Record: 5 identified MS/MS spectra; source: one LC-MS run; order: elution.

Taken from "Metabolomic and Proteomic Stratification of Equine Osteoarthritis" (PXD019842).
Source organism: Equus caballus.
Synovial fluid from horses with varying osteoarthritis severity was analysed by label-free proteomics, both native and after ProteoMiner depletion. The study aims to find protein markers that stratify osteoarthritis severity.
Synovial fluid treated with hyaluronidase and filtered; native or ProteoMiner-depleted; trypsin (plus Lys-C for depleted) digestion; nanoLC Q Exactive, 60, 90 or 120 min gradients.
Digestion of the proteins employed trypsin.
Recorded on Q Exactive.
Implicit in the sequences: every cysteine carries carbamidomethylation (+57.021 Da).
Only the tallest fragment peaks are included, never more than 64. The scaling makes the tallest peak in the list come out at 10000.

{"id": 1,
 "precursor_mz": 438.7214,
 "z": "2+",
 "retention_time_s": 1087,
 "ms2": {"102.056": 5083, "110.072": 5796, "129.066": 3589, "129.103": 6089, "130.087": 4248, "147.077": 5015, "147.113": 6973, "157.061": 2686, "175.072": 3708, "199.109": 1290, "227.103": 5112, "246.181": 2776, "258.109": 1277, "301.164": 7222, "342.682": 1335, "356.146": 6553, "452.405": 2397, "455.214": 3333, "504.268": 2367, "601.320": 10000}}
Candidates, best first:
1. SSTPEEVK (fairly high)
Fragment ions: {"102.056": "immonium E", "129.103": "y1-H2O", "130.087": "y1-NH3", "147.077": "a2", "147.113": "y1", "157.061": "b2-H2O", "175.072": "b2", "199.109": "internal TP", "227.103": "internal PE", "246.181": "y2", "258.109": "b3-H2O", "301.164": "y5(2+)", "342.682": "y6-H2O(2+)", "356.146": "internal PEE", "455.214": "internal PEEV", "504.268": "y4", "601.320": "y5"}

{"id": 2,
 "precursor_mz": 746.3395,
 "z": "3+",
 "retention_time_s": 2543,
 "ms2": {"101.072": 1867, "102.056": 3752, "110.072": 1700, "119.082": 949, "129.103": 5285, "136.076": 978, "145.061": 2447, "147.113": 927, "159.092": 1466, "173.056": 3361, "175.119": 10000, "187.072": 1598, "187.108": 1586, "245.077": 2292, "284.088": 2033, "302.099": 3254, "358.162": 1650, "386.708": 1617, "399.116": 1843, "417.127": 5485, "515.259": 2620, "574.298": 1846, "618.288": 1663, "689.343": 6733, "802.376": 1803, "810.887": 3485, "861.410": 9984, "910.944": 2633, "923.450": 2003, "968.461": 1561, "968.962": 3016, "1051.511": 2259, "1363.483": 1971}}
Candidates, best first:
1. DGEDVTQDTEFVETRPAGDR (high)
Fragment ions: {"101.072": "immonium Q", "102.056": "immonium E", "145.061": "a2", "173.056": "b2", "175.119": "y1", "187.072": "internal GE", "245.077": "internal ED", "284.088": "b3-H2O", "302.099": "b3", "386.708": "y7(2+)", "399.116": "b4-H2O", "417.127": "b4", "515.259": "y5", "574.298": "y10(2+)", "689.343": "y12(2+)", "802.376": "y14-NH3(2+)", "810.887": "y14(2+)", "861.410": "y15(2+)", "910.944": "y16(2+)", "968.461": "y17(2+)", "968.962": "y17(2+) isotope"}

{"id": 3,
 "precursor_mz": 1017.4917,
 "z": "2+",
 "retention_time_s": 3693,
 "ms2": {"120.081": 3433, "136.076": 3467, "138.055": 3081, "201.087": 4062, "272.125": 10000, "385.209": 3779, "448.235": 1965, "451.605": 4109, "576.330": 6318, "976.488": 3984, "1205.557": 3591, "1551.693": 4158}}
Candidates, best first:
1. EAALVDMVNDGVEDLRCK (fairly high)
Fragment ions: {"201.087": "b2", "272.125": "b3", "385.209": "b4", "576.330": "y4", "976.488": "y8", "1205.557": "y10"}

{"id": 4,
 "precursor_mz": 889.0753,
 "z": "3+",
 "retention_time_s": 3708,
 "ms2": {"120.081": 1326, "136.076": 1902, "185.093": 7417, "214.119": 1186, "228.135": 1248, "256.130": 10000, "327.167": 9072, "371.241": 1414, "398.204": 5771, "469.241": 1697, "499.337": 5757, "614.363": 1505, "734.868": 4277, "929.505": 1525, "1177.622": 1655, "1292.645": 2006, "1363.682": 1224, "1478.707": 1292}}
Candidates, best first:
1. [+42.0106]-AAAAAAAGDSDSWDADTFSVEDPVRK (fairly high)
Fragment ions: {"120.081": "immonium F", "185.093": "b2", "214.119": "internal AAA", "228.135": "a3", "256.130": "b3", "327.167": "b4", "398.204": "b5", "469.241": "b6", "499.337": "y4", "614.363": "y5", "929.505": "y8", "1177.622": "y10", "1292.645": "y11", "1363.682": "y12", "1478.707": "y13"}

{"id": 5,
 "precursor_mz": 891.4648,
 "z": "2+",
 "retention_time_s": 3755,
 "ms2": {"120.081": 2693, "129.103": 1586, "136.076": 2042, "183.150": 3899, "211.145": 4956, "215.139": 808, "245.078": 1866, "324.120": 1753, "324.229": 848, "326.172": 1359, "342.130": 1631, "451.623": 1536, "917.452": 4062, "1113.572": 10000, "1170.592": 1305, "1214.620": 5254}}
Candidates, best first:
1. EDPLLTPVPASENPFR (fairly high)
Fragment ions: {"120.081": "immonium F", "183.150": "internal PL-CO", "211.145": "internal PL", "215.139": "internal LT", "245.078": "b2", "324.120": "b3-H2O", "324.229": "internal PLL", "326.172": "internal DPL", "342.130": "b3", "917.452": "y8", "1113.572": "y10", "1214.620": "y11"}